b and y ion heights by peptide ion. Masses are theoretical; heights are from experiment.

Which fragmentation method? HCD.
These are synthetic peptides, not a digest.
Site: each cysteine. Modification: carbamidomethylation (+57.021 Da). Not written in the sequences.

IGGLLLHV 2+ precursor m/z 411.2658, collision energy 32
[171.113, 16%] <b2>
[228.134, 23%] <b3>
[255.145, 100%] <y2>
[341.218, 22%] <b4>
[368.229, 24%] <y3>
[454.302, 8%] <b5>
[481.313, 9%] <y4>
[594.397, 2%] <y5>
[651.419, 10%] <y6>
[708.440, 52%] <y7>

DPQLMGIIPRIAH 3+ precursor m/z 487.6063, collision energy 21
[156.077, 13%] <y1>
[213.087, 17%] <b2>
[297.180, 8%] <y5 2+>
[341.146, 25%] <b3>
[353.722, 19%] <y6 2+>
[438.774, 67%] <y8 2+>
[454.230, 26%] <b4>
[504.295, 100%] <y9 2+>
[560.837, 76%] <y10 2+>
[585.270, 9%] <b5>
[593.352, 29%] <y5>
[624.866, 36%] <y11 2+>
[642.292, 4%] <b6>
[653.371, 4%] <b12 2+>
[706.436, 9%] <y6>
[755.376, 9%] <b7>
[876.541, 5%] <y8>

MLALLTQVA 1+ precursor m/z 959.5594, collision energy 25
[245.132, 6%] <b2>
[316.169, 34%] <b3>
[317.182, 12%] <y3>
[418.230, 16%] <y4>
[429.253, 78%] <b4>
[531.314, 13%] <y5>
[542.337, 61%] <b5>
[643.385, 45%] <b6>
[771.443, 70%] <b7>
[870.512, 100%] <b8>

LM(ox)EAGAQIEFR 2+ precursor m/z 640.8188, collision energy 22
[175.119, 6%] <y1>
[261.127, 60%] <b2>
[322.187, 13%] <y2>
[390.169, 26%] <b3>
[451.230, 17%] <y3>
[461.206, 28%] <b4>
[510.759, 2%] <y9 2+>
[518.228, 5%] <b5>
[564.314, 13%] <y4>
[584.277, 33%] <y10 2+>
[589.265, 8%] <b6>
[692.373, 17%] <y5>
[717.324, 7%] <b7>
[763.410, 12%] <y6>
[820.431, 57%] <y7>
[830.408, 8%] <b8>
[891.468, 36%] <y8>
[959.450, 5%] <b9>
[1020.511, 100%] <y9>
[1106.519, 3%] <b10>
[1167.546, 2%] <y10>

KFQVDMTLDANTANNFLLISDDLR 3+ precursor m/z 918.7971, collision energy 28
[175.119, 24%] <y1>
[288.203, 52%] <y2>
[403.230, 16%] <y3>
[503.298, 16%] <b4>
[518.257, 12%] <y4>
[605.289, 96%] <y5>
[618.325, 12%] <b5>
[682.829, 12%] <b12 2+>
[718.373, 100%] <y6>
[749.365, 12%] <b6>
[831.457, 100%] <y7>
[905.925, 24%] <b16 2+>
[944.541, 80%] <y8>
[963.497, 20%] <b8>
[1078.524, 24%] <b9>
[1091.609, 32%] <y9>
[1149.561, 16%] <b10>
[1176.581, 12%] <b21 2+>
[1205.652, 24%] <y10>
[1319.695, 52%] <y11>
[1390.733, 16%] <y12>

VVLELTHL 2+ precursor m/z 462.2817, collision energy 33
[199.144, 56%] <b2>
[269.161, 91%] <y2>
[312.228, 5%] <b3>
[370.208, 41%] <y3>
[483.293, 35%] <y4>
[612.335, 42%] <y5>
[725.419, 100%] <y6>
[824.488, 13%] <y7>

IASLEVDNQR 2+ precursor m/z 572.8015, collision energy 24
[175.119, 4%] <y1>
[185.128, 60%] <b2>
[272.160, 28%] <b3>
[303.178, 4%] <y2>
[380.683, 4%] <y6 2+>
[385.245, 7%] <b4>
[417.220, 12%] <y3>
[437.225, 6%] <y7 2+>
[480.741, 25%] <y8 2+>
[514.287, 13%] <b5>
[516.259, 10%] <y9 2+>
[532.247, 43%] <y4>
[613.356, 6%] <b6>
[631.316, 66%] <y5>
[728.383, 3%] <b7>
[760.358, 90%] <y6>
[873.442, 29%] <y7>
[960.474, 100%] <y8>
[1031.512, 27%] <y9>

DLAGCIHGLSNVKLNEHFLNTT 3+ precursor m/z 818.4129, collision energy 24
[221.113, 33%] <y2>
[229.118, 100%] <b2>
[300.155, 33%] <b3>
[843.944, 67%] <y15 2+>
[912.474, 100%] <y16 2+>
[929.965, 67%] <b17 2+>
[1003.499, 100%] <b18 2+>
[1060.041, 100%] <b19 2+>
[1077.542, 67%] <y19 2+>
[1113.060, 100%] <y20 2+>
[1117.063, 67%] <b20 2+>

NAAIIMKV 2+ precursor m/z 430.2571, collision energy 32
[118.086, 34%] <y1>
[186.087, 89%] <b2>
[246.181, 100%] <y2>
[257.124, 59%] <b3>
[370.208, 13%] <b4>
[377.222, 73%] <y3>
[490.306, 58%] <y4>
[603.390, 31%] <y5>
[674.427, 37%] <y6>
[745.464, 10%] <y7>

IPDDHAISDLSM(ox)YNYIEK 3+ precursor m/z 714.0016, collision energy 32
[147.113, 36%] <y1>
[211.144, 20%] <b2>
[276.155, 41%] <y2>
[289.632, 7%] <b5 2+>
[325.151, 11%] <b6 2+>
[381.693, 5%] <b7 2+>
[389.239, 32%] <y3>
[482.722, 54%] <b9 2+>
[488.726, 8%] <y7 2+>
[532.242, 11%] <y8 2+>
[552.303, 22%] <y4>
[578.257, 17%] <b5>
[649.294, 94%] <b6>
[656.298, 5%] <b12 2+>
[666.346, 49%] <y5>
[762.378, 27%] <b7>
[829.409, 92%] <y6>
[850.403, 5%] <y14 2+>
[876.383, 6%] <b15 2+>
[964.437, 100%] <b9>
[965.430, 48%] <y16 2+>
[976.444, 32%] <y7>
[1013.957, 16%] <y17 2+>
[1063.476, 51%] <y8>
[1077.521, 20%] <b10>
[1164.553, 10%] <b11>
[1176.561, 7%] <y9>
[1378.620, 11%] <y11>
[1491.704, 6%] <y12>

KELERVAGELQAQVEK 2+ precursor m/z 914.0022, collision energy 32
[147.113, 22%] <y1>
[258.145, 42%] <b2>
[276.155, 36%] <y2>
[371.229, 4%] <b3>
[375.224, 45%] <y3>
[503.282, 19%] <y4>
[563.317, 15%] <b10 2+>
[574.320, 33%] <y5>
[627.346, 49%] <b11 2+>
[656.373, 14%] <b5>
[662.865, 66%] <b12 2+>
[664.370, 6%] <y12 2+>
[702.378, 14%] <y6>
[726.894, 100%] <b13 2+>
[755.441, 10%] <b6>
[776.428, 51%] <b14 2+>
[785.433, 26%] <y14 2+>
[815.462, 18%] <y7>
[826.478, 19%] <b7>
[840.949, 39%] <b15 2+>
[883.500, 9%] <b8>
[944.505, 3%] <y8>
[1001.526, 16%] <y9>
[1012.542, 36%] <b9>
[1072.563, 7%] <y10>
[1125.626, 35%] <b10>
[1171.632, 5%] <y11>
[1253.685, 45%] <b11>
[1324.722, 43%] <b12>
[1327.733, 6%] <y12>
[1452.781, 47%] <b13>
[1551.849, 23%] <b14>
[1680.891, 14%] <b15>

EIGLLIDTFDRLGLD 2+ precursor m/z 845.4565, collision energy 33
[134.045, 1%] <y1>
[243.134, 20%] <b2>
[247.129, 4%] <y2>
[300.155, 50%] <b3>
[413.239, 35%] <b4>
[526.324, 11%] <b5>
[573.336, 29%] <y5>
[688.362, 11%] <y6>
[835.431, 16%] <y7>
[936.479, 58%] <y8>
[1051.505, 100%] <y9>
[1164.589, 88%] <y10>
[1273.679, 2%] <b11>
[1277.674, 60%] <y11>
[1390.758, 4%] <y12>
[1443.784, 2%] <b13>
[1447.779, 22%] <y13>

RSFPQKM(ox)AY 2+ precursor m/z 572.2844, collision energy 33
[182.081, 12%] <y1>
[244.140, 5%] <b2>
[253.118, 10%] <y2>
[308.664, 3%] <b5 2+>
[372.711, 3%] <b6 2+>
[391.209, 34%] <b3>
[400.154, 12%] <y3>
[446.229, 18%] <b7 2+>
[481.747, 24%] <b8 2+>
[488.262, 3%] <b4>
[528.249, 7%] <y4>
[616.320, 50%] <b5>
[744.415, 100%] <b6>
[753.360, 6%] <y6>
[891.451, 5%] <b7>

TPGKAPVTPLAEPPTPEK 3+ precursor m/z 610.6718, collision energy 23
[199.108, 2%] <b2>
[326.195, 1%] <b7 2+>
[334.684, 20%] <y6 2+>
[373.208, 9%] <y3>
[376.719, 18%] <b8 2+>
[384.224, 1%] <b4>
[425.245, 15%] <b9 2+>
[455.261, 3%] <b5>
[481.787, 24%] <b10 2+>
[517.306, 32%] <b11 2+>
[539.793, 100%] <y10 2+>
[571.309, 6%] <y5>
[581.827, 50%] <b12 2+>
[590.316, 14%] <y11 2+>
[630.353, 1%] <b13 2+>
[651.382, 12%] <b7>
[668.361, 80%] <y6>
[729.404, 3%] <b15 2+>
[752.430, 50%] <b8>
[797.404, 23%] <y7>
[816.454, 4%] <y16 2+>
[868.441, 39%] <y8>
[962.567, 5%] <b10>
[981.525, 8%] <y9>
[1033.604, 3%] <b11>
[1078.578, 18%] <y10>
[1162.647, 6%] <b12>